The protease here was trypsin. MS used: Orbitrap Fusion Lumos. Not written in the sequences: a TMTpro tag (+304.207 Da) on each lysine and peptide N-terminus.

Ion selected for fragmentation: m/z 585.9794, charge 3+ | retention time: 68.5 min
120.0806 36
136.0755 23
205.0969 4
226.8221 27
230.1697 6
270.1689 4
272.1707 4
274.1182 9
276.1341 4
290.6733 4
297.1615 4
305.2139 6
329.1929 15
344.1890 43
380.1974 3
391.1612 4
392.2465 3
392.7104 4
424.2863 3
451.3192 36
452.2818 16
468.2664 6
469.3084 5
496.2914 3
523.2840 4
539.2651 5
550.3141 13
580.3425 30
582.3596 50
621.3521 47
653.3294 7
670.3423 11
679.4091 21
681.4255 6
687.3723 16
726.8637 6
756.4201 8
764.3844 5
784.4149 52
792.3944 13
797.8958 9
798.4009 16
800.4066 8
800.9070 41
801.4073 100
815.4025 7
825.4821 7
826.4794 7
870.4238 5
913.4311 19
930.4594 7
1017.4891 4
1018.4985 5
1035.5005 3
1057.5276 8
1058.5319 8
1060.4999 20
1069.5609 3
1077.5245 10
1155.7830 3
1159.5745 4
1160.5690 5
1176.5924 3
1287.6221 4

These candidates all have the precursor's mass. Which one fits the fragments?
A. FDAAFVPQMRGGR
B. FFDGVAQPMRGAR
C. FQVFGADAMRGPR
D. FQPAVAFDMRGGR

Option C.

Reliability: confident
Ions assigned:
* 344.1890 = y6 2+
* 120.0806 = imm. F
* 580.3425 = b2
* 679.4091 = b3
* 1060.4999 = y10-NH3
* 913.4311 = y9-NH3
* 687.3723 = y6
* 452.2818 = b1
* 329.1929 = y3
* 670.3423 = y6-NH3
* 1077.5245 = y10
* 826.4794 = b4
* 930.4594 = y9
* 468.2664 = y4-NH3
* 305.2139 = cleaved tag
* 1160.5690 = y11-NH3 isotope
* 539.2651 = y10 2+
* 1287.6221 = y12-NH3
* 272.1707 = y2
* 1159.5745 = y11-NH3
* 276.1341 = internal FGA
* 391.1612 = internal FGAD
* 1069.5609 = b7
* 1176.5924 = y11
* 424.2863 = a1
Likely co-fragmented peptide: SGTAYFGSVMK (3+), giving y1 451.3192, b3 550.3141, y2 582.3596, b4 621.3521, y3 681.4255, b5 784.4149, y5 825.4821